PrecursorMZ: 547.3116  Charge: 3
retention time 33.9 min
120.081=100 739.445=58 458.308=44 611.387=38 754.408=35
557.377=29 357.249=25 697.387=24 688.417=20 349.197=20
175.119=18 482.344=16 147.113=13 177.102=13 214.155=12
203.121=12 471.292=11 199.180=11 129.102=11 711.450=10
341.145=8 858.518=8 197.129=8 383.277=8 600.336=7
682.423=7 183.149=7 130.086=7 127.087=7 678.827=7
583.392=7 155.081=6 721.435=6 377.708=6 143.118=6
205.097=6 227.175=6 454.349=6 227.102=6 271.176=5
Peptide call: RLLVEAGFGPENPLK
Confidence in the match: confident, 99%
Other possibilities: none
Mods: none | Chemical formula: C75H122N20O21 | Backbone bonds with an ion: 11 of 14 | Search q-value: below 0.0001 | Protein: Oligopeptide transport system permease protein B (oppA, B6EH49) | Species: Aliivibrio salmonicida | Residues whose order the peaks leave open: R1-L3, P13-L14
Peak labels: 147.11 = y1 | 357.25 = y3 | 471.29 = y4 | 600.34 = y5 | 697.39 = y6 | 349.20 = y6++ | 754.41 = y7 | 377.71 = y7++ | 383.28 = b3 | 482.34 = b4 | 611.39 = b5 | 682.42 = b6 | 739.45 = b7 | 129.10 = y1-H2O | 130.09 = y1-NH3 | 127.09 = b2-NH3++ | 721.44 = b7-H2O | 454.35 = a4 | 583.39 = a5 | 711.45 = a7 | 155.08 = internal GP | 177.10 = internal GF-CO | 199.18 = internal LL-CO | 205.10 = internal GF | 227.10 = internal PE | 227.18 = internal LL | 341.15 = internal PEN | 120.08 = imm. F

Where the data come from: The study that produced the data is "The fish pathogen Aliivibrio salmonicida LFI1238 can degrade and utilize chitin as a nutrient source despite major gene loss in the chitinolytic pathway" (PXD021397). Source organism: Aliivibrio salmonicida LFI1238. Experimental condition: strain: LFI1238; medium: minimal medium with 1% beta-chitin as sole carbon source; time: mid-exponential phase. The peptides come from proteins digested with trypsin. Run on Q Exactive, fragmented with HCD.